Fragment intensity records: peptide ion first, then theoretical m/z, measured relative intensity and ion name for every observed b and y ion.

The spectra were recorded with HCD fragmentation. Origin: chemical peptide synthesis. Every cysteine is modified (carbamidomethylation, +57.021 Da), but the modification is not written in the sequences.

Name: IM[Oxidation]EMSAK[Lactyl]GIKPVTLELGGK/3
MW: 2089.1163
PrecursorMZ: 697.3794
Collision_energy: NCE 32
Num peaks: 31
131.081 1 y3++
147.113 49 y1+
204.134 17 y2+
252.145 4 y5++
261.127 41 b2+
261.156 47 y3+
374.240 20 y4+
390.169 24 b3+
468.712 5 b8++
503.282 16 y5+
521.319 13 y10++
525.254 5 b9++
606.372 9 y12++
706.430 22 y13++
741.948 13 y14++
785.464 41 y15++
794.428 3 b14++
816.483 6 y8+
850.984 44 y16++
879.395 1 b7+
913.535 63 y9+
915.491 100 b16++
915.506 100 y17++
944.002 2 b17++
989.023 27 y18++
1041.630 13 y10+
1049.501 18 b9+
1154.714 5 y11+
1211.736 17 y12+
1411.852 4 y13+
1482.889 1 y14+

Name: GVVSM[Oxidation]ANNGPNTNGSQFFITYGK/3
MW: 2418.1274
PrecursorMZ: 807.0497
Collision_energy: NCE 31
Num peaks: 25
147.113 38 y1+
157.097 79 b2+
204.134 61 y2+
256.166 16 b3+
343.198 13 b4+
367.198 63 y3+
468.245 100 y4+
490.233 9 b5+
561.270 5 b6+
581.329 52 y5+
631.314 5 y11++
675.313 3 b7+
728.398 60 y6+
787.386 19 y14++
846.377 1 b9+
875.466 48 y7+
929.940 3 y17++
965.458 2 y18++
1003.525 33 y8+
1090.557 21 y9+
1147.578 32 y10+
1261.621 11 y11+
1416.617 4 b15+
1476.712 3 y13+
1573.765 3 y14+

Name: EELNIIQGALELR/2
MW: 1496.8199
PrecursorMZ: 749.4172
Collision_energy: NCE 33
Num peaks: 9
175.119 65 y1+
259.092 28 b2+
288.203 20 y2+
620.375 12 y11++
658.388 48 y6+
786.447 63 y7+
899.531 100 y8+
1012.615 23 y9+
1126.658 25 y10+

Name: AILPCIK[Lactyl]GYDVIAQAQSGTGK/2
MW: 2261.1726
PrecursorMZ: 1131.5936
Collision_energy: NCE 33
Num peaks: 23
147.113 7 y1+
185.128 52 b2+
204.134 13 y2+
298.213 10 b3+
305.182 12 y3+
362.203 21 y4+
395.265 3 b4+
449.235 46 y5+
577.294 25 y6+
648.331 57 y7+
668.380 2 b6+
776.390 31 y8+
797.907 2 y15++
847.427 83 y9+
925.518 5 b8+
960.511 46 y10+
1059.579 29 y11+
1174.606 37 y12+
1203.608 3 b10+
1337.670 22 y13+
1394.691 100 y14+
1594.807 54 y15+
1707.891 15 y16+

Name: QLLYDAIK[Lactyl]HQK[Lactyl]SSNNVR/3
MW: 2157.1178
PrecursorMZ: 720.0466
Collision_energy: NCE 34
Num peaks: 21
175.119 52 y1+
242.150 57 b2+
274.187 5 y2+
355.234 30 b3+
388.230 4 y3+
502.273 10 y4+
571.289 58 y9++
589.305 21 y5+
633.324 5 b5+
671.347 66 y10++
676.337 67 y6+
727.889 19 y11++
763.408 49 y12++
820.921 66 y13++
876.453 64 y7+
902.453 65 y14++
958.995 58 y15++
1004.512 90 y8+
1015.537 6 y16++
1141.571 100 y9+
1341.687 47 y10+

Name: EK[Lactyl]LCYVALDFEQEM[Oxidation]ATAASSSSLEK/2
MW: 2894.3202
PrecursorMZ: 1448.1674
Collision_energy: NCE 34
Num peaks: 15
147.113 10 y1+
276.155 16 y2+
330.166 100 b2+
389.239 12 y3+
443.250 62 b3+
476.271 13 y4+
563.304 20 y5+
650.336 31 y6+
737.368 58 y7+
808.405 45 y8+
865.412 45 b6+
879.442 37 y9+
936.450 37 b7+
980.490 30 y10+
1051.527 32 y11+